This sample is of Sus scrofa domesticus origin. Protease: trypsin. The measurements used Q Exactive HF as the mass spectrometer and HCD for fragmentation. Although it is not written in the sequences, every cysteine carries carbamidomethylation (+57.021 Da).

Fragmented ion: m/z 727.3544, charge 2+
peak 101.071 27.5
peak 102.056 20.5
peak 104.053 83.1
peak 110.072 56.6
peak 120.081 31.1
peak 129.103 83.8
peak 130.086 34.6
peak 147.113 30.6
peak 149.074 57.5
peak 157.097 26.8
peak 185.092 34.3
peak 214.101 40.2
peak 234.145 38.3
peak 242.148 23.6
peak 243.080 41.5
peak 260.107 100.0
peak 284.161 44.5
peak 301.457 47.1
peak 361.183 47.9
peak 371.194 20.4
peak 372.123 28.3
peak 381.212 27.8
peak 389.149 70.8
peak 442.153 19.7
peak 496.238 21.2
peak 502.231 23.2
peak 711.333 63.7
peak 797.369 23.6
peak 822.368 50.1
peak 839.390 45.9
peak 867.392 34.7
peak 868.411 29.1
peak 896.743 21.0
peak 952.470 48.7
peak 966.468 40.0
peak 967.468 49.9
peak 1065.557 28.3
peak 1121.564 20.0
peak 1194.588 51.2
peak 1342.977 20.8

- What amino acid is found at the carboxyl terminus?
  Lysine [K].

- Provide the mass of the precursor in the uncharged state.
  1452.694 Da. Working: subtract the proton mass 1.00728 from the m/z, then multiply by 2.

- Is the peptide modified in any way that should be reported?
  No, nothing to report.

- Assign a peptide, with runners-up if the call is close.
  #1 MQELLQSQDFSK: secure

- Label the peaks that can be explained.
  101.071: imm(Q); 102.056: imm(E); 104.053: imm(M); 120.081: imm(F); 129.103: y_1-18; 130.086: y_1-17; 147.113: y_1; 234.145: y_2; 242.148: internal-LQ; 243.080: b_2-17; 260.107: b_2; 371.194: internal-QEL; 372.123: b_3-17; 381.212: y_3; 389.149: b_3; 496.238: y_4; 502.231: b_4; 711.333: y_6; 822.368: y_7-17; 839.390: y_7; 952.470: y_8; 1065.557: y_9; 1194.588: y_10

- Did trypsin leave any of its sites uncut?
  None present.

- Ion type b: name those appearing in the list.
  b2, b3 and b4.